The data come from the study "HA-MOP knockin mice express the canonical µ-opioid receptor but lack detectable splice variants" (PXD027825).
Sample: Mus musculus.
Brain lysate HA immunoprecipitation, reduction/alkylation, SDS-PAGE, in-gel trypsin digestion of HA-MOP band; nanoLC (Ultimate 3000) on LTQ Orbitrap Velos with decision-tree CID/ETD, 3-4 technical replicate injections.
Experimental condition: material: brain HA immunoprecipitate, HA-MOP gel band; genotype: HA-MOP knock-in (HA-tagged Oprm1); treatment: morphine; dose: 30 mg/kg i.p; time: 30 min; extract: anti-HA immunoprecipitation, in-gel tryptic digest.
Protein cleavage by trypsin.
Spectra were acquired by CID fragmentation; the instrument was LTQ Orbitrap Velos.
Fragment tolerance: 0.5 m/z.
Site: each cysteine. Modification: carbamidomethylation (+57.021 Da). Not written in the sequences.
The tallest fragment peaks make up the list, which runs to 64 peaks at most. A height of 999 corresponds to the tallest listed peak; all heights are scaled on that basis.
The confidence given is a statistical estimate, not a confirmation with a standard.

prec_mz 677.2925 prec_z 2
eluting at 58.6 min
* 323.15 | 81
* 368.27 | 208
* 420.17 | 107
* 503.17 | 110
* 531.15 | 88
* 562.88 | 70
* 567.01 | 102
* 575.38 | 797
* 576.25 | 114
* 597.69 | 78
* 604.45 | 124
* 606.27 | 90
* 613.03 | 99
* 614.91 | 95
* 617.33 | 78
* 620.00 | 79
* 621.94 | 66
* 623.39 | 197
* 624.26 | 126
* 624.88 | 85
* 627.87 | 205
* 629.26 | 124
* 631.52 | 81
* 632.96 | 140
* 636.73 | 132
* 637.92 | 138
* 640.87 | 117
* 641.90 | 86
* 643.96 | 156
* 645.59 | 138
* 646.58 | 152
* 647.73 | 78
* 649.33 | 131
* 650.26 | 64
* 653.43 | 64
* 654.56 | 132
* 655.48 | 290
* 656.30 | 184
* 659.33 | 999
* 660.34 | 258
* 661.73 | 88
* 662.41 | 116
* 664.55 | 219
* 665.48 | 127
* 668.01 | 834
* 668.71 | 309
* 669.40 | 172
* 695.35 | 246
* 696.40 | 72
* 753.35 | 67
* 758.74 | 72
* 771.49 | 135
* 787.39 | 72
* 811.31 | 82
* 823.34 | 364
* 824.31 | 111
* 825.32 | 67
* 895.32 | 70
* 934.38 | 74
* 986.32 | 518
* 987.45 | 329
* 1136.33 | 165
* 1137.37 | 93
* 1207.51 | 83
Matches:
#1 GFYYQQM[+15.9949]SDAK (99%)
PTMs: oxidation on M7
Theoretical neutral mass: 1352.5707 Da
Mass error: -0.2 ppm
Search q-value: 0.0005
Protein match: Solute carrier family 7 member 14 (Slc7a14, Q8BXR1)
Species: Mus musculus
Precursor neutral mass: 1352.570 Da
Order not shown by the fragments: G1-F2, S8-D9
Explained peaks:
* 323.15 | 81 n/a
* 368.27 | 208 b3
* 420.17 | 107 y4
* 503.17 | 110 a4
* 531.15 | 88 b4
* 562.88 | 70 n/a
* 567.01 | 102 n/a
* 575.38 | 797 y9^2
* 576.25 | 114 n/a
* 597.69 | 78 n/a
* 604.45 | 124 n/a
* 606.27 | 90 n/a
* 613.03 | 99 n/a
* 614.91 | 95 n/a
* 617.33 | 78 n/a
* 620.00 | 79 n/a
* 621.94 | 66 n/a
* 623.39 | 197 n/a
* 624.26 | 126 n/a
* 624.88 | 85 n/a
* 627.87 | 205 n/a
* 629.26 | 124 n/a
* 631.52 | 81 n/a
* 632.96 | 140 n/a
* 636.73 | 132 n/a
* 637.92 | 138 n/a
* 640.87 | 117 n/a
* 641.90 | 86 n/a
* 643.96 | 156 n/a
* 645.59 | 138 n/a
* 646.58 | 152 n/a
* 647.73 | 78 n/a
* 649.33 | 131 n/a
* 650.26 | 64 n/a
* 653.43 | 64 n/a
* 654.56 | 132 n/a
* 655.48 | 290 n/a
* 656.30 | 184 n/a
* 659.33 | 999 b5
* 660.34 | 258 b5 13C
* 661.73 | 88 n/a
* 662.41 | 116 n/a
* 664.55 | 219 n/a
* 665.48 | 127 n/a
* 668.01 | 834 p-18^2
* 668.71 | 309 n/a
* 669.40 | 172 n/a
* 695.35 | 246 y6
* 696.40 | 72 y6 13C
* 753.35 | 67 n/a
* 758.74 | 72 n/a
* 771.49 | 135 n/a
* 787.39 | 72 b6
* 811.31 | 82 n/a
* 823.34 | 364 y7
* 824.31 | 111 y7 13C
* 825.32 | 67 n/a
* 895.32 | 70 n/a
* 934.38 | 74 b7
* 986.32 | 518 y8
* 987.45 | 329 y8 13C
* 1136.33 | 165 b9
* 1137.37 | 93 b9 13C
* 1207.51 | 83 b10